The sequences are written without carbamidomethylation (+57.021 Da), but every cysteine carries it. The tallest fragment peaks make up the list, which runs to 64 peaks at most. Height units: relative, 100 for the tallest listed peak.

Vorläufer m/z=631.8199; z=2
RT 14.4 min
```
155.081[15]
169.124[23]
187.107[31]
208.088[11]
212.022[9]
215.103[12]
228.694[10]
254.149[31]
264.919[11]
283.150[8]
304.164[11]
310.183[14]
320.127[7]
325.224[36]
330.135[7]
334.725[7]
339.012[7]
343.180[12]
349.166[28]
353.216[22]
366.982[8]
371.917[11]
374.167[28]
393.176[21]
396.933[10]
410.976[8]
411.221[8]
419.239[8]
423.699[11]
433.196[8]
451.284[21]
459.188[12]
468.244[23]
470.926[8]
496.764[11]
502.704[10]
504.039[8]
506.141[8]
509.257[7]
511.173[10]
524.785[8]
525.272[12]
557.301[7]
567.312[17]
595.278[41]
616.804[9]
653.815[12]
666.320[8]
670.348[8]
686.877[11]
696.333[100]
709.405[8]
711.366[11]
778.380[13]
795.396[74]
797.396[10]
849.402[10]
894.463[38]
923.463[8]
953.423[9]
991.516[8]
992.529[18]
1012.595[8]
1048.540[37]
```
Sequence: DVGPVVTGFSER (0.99)
PTMs: none; Molecular formula: C55H87N15O19; Theoretical neutral mass: 1261.6303 Da; Bonds covered: 7 of 11; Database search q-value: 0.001; Order not fixed by the main ion series: D1-V2, G8-S10, E11-R12
Peaks accounted for: {"internal GP": 155.081, "a2": 187.107, "b2": 215.103, "internal VGP": 254.149, "y2": 304.164, "internal VGPV": 353.216, "y3-NH3": 374.167, "internal TGFS": 393.176, "b5": 468.244, "b6": 567.312, "y5": 595.278, "y6": 696.333, "y7-NH3": 778.380, "y7": 795.396, "y8": 894.463, "y9": 991.516, "y10": 1048.540}

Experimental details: Sample source (organism): Halobacterium salinarum NRC-1. Sample conditions: strain: NRC-1; material: cell envelope extract; extract: cell envelope proteins, tryptic digest. Digestion protease: trypsin. Tandem mass spectra were obtained on maXis.